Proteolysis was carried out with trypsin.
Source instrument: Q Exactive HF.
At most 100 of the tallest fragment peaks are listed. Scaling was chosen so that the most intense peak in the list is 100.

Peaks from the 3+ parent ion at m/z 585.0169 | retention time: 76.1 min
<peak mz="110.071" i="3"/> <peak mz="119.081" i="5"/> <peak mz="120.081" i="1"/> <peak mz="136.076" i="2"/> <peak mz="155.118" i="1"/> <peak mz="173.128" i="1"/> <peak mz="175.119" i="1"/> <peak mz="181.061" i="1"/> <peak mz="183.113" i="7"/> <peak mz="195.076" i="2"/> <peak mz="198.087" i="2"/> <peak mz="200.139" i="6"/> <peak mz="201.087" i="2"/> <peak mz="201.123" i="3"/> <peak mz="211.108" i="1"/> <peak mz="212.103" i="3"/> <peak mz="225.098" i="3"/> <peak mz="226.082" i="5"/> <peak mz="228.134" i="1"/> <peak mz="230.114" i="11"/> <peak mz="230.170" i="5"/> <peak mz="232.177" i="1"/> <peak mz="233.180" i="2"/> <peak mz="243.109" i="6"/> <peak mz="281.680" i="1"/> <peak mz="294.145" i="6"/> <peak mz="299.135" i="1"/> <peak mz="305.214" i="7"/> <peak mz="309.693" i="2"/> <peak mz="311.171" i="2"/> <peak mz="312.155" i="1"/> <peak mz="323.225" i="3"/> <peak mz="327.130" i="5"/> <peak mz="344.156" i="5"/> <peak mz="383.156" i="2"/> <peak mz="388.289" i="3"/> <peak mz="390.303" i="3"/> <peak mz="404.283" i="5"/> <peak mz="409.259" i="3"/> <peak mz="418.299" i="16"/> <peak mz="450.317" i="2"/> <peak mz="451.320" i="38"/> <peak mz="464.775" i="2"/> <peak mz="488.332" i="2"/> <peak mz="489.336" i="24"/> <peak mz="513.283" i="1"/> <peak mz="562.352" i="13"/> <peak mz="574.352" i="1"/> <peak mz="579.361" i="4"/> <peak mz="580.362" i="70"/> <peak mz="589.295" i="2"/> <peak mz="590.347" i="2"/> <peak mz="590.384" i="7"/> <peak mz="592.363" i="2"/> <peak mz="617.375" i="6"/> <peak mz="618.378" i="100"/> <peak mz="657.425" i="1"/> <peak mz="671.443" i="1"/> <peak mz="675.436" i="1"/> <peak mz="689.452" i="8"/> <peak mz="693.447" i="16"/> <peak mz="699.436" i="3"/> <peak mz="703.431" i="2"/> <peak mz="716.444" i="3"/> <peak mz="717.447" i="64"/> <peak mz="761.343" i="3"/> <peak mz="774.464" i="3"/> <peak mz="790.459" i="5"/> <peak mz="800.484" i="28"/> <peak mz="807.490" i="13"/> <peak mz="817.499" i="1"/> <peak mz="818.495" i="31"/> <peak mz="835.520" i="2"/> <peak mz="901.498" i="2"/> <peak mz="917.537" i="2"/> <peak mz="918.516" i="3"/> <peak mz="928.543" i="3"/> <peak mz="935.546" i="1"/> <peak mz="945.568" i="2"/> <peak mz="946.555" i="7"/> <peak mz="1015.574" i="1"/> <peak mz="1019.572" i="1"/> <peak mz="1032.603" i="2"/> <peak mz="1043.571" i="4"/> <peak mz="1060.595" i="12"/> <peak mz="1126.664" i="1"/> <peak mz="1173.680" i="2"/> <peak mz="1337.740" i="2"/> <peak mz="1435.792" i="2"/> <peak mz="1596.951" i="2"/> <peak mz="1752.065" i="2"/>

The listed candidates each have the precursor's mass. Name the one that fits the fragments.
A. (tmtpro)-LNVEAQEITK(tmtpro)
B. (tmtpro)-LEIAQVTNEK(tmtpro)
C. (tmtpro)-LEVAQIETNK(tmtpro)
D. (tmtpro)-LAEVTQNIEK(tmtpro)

The answer is D, (tmtpro)-LAEVTQNIEK(tmtpro). b and y ions matched to peaks: 2 for A, 4 for B, 3 for C and 13 for D.

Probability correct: 0.99
Annotation: 451.32: y_1; 580.36: y_2; 693.45: y_3; 807.49: y_4; 935.55: y_5; 418.30: b_1; 489.34: b_2; 618.38: b_3; 717.45: b_4; 818.50: b_5; 946.56: b_6; 1060.60: b_7; 1173.68: b_8; 562.35: y_2-H2O; 281.68: y_2-H2O(2+); 675.44: y_3-H2O; 790.46: y_4-NH3; 917.54: y_5-H2O; 918.52: y_5-NH3; 1019.57: y_6-NH3; 699.44: b_4-H2O; 800.48: b_5-H2O; 928.54: b_6-H2O; 1043.57: b_7-NH3; 390.30: a_1; 590.38: a_3; 689.45: a_4; 1032.60: a_7; 173.13: VT-CO internal; 183.11: VT-H2O internal; 200.14: NI-CO internal; 201.09: AE internal; 201.12: VT internal; 212.10: TQ-H2O internal; 228.13: NI internal; 230.11: TQ internal; 243.11: QN internal; 344.16: TQN internal; 305.21: cleaved tag